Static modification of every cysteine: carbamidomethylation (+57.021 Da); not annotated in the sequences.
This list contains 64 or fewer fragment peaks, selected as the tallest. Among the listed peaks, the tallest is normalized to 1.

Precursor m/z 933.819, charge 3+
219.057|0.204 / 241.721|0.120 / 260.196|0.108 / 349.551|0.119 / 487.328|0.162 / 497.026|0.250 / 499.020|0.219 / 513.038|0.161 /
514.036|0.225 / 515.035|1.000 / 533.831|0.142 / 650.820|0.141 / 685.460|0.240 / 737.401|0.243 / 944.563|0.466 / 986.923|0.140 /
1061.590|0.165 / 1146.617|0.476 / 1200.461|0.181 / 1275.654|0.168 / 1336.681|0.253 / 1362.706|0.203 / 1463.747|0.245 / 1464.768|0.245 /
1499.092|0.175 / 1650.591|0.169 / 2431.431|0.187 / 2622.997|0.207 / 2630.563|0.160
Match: GHASTLGLSLNEGVTSESDCVVVQVLK
ID confidence: fairly high
Mods: only the fixed ones
Matched intensity: 38%
Source protein: Fatty-acid amide hydrolase 1 (Faah, O08914)
Species: Mus musculus
Neutral mass: 2798.435 Da
Fragment annotation: y(2) 260.196, y(4) 487.328, y(6) 685.460, b(8) 737.401, y(8) 944.563, y(10) 1146.617, y(11) 1275.654, b(14) 1336.681, y(12) 1362.706, y(13) 1463.747

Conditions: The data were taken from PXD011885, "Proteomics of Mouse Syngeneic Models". Material from Mus musculus was analysed. Experimental condition: strain: EL4; tumor type: T cell lymphoma; extract: membrane-enriched fraction. Digested with trypsin. Instrument = Q Exactive; fragmentation = HCD.